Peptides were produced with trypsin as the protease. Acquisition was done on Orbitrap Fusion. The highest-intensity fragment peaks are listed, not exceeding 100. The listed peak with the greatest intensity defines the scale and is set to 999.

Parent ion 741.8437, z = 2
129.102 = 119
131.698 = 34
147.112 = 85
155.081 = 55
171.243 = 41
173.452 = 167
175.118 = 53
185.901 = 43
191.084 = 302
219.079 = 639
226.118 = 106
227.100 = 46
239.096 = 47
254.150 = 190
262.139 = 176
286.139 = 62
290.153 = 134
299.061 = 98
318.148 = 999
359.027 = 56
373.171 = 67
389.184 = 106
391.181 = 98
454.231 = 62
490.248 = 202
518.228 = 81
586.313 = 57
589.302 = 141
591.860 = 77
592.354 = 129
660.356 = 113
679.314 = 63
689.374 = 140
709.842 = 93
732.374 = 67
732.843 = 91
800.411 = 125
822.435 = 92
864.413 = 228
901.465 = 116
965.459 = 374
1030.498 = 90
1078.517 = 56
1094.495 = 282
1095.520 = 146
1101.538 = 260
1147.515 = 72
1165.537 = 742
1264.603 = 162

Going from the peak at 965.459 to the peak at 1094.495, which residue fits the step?
The distance between the peaks is 129.036, which fits the residue mass of glutamate (E), 129.043.

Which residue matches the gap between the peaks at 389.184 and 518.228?
The distance between the peaks is 129.044, which fits the residue mass of glutamate (E), 129.043.

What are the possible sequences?
M(+15.99)AVAETGM(+15.99)GIVEDK, 99%

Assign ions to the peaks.
y1-H2O at 129.102; y1 at 147.112; b2-CH4SO at 155.081; a2 at 191.084; b2 at 219.079; b3-CH4SO at 254.150; y2 at 262.139; a3 at 290.153; b3 at 318.148; y3-H2O at 373.171; b4 at 389.184; y3 at 391.181; b5-CH4SO at 454.231; y4 at 490.248; b5 at 518.228; y5-NH3 at 586.313; y6 at 660.356; parent-CH4SO++ at 709.842; parent-H2O++ at 732.843; y8-CH4SO at 800.411; y8 at 864.413; y9-CH4SO at 901.465; y9 at 965.459; y10-CH4SO at 1030.498; y10 at 1094.495; y11-CH4SO at 1101.538; y11-H2O at 1147.515; y11 at 1165.537; y12 at 1264.603